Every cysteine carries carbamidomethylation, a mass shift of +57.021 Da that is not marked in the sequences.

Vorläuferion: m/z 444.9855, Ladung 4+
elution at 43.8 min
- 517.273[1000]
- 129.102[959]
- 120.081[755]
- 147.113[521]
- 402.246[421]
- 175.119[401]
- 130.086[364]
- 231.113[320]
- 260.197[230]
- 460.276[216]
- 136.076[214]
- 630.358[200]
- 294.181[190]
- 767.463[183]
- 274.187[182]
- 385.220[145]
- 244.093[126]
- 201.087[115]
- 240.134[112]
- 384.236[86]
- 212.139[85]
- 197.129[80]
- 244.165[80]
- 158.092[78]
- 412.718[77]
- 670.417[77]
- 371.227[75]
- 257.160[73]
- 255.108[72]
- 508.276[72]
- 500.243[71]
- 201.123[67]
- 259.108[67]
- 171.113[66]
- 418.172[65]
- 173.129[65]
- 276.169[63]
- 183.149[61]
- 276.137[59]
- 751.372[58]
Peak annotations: 120.081 -> imm F | 129.102 -> y1-H2O | 130.086 -> y1-NH3 | 147.113 -> y1 | 212.139 -> b2-CH4SO | 259.108 -> b2-NH3 | 260.197 -> y2 | 276.137 -> b2 | 371.227 -> y3-H2O | 384.236 -> y7 2+ | 460.276 -> y4 | 508.276 -> internal PPIAE | 670.417 -> y6 | 767.463 -> y7
Potential peptides:
1. M[+15.9949]KQSDFEKPPIAEIK (90%)
Modified residues: oxidation on M1
Chemical formula: C79H129N19O25S
Error: +0.1 ppm
Intensity explained: 46%
Backbone bonds with an ion: 6 of 14
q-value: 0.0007
From protein: Protease II (ptrB, Q73KS7)
Protein positions: 1-15
Taxon: Treponema denticola
Order not shown by the fragments: M1-K2, Q3-K8, P10-I11, A12-E13

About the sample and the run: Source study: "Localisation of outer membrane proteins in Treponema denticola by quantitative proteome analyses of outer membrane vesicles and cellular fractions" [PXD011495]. Species: Treponema denticola ATCC 35405. The sample: strain: ATCC 35405. The protein sample was treated with trypsin for digestion. Acquisition instrument: Q Exactive.